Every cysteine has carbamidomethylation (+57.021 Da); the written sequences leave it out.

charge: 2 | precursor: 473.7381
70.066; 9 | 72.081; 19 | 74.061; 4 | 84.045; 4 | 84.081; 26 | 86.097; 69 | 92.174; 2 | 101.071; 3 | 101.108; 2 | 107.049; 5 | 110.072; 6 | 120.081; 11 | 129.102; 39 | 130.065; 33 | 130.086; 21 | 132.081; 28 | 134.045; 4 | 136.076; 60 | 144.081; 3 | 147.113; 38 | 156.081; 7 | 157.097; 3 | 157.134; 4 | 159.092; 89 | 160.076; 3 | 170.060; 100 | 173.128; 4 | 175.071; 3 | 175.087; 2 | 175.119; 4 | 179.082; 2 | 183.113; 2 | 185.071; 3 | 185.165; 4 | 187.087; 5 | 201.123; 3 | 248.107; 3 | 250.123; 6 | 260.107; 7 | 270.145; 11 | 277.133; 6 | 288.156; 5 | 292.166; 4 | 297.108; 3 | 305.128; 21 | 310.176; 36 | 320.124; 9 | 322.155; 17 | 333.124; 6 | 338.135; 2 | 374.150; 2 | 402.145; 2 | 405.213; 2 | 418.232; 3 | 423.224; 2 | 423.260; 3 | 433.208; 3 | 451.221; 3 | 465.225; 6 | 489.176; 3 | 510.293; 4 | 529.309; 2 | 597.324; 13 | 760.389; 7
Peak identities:
- 147.11: y1 +K
- 310.18: y2 +Y
- 423.26: y3 +I
- 510.29: y4 +S
- 597.32: y5 +S
- 760.39: y6 +Y
- 129.10: y1-H2O
- 130.09: y1-NH3
- 292.17: y2-H2O
- 322.16: a2
- 465.23: p-NH3++
- 173.13: int. SI-CO
- 175.07: int. SS
- 183.11: int. SI-H2O
- 201.12: int. SI
- 270.15: int. SSI-H2O
- 288.16: int. SSI
- 320.12: int. YSS-H2O
- 338.14: int. YSS
- 451.22: int. YSSI
- 84.08: immonium K-NH3
- 86.10: immonium L/I
- 101.11: immonium K
- 136.08: immonium Y
- 159.09: immonium W
What it could be:
  WYSSIYK (confidence 0.99)
PTMs: none
Formula: C47H63N9O12
Calculated mass: 945.4596 Da
Mass error: +2.1 ppm
Cleavages seen: 6 of 6
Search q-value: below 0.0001
From protein: TonB-dependent iron-siderophore receptor (VSAL_I0137, B6EP95)
Taxon: Aliivibrio salmonicida
Precursor neutral mass: 945.462 Da
Stretches of unproven order: none

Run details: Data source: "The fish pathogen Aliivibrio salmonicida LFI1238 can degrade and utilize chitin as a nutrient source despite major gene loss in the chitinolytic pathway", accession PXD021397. The analysed material came from Aliivibrio salmonicida LFI1238. Sample details: strain: LFI1238; medium: minimal medium with 1% beta-chitin as sole carbon source; time: mid-exponential phase. Digestion protease: trypsin. Data were collected with HCD fragmentation on Q Exactive.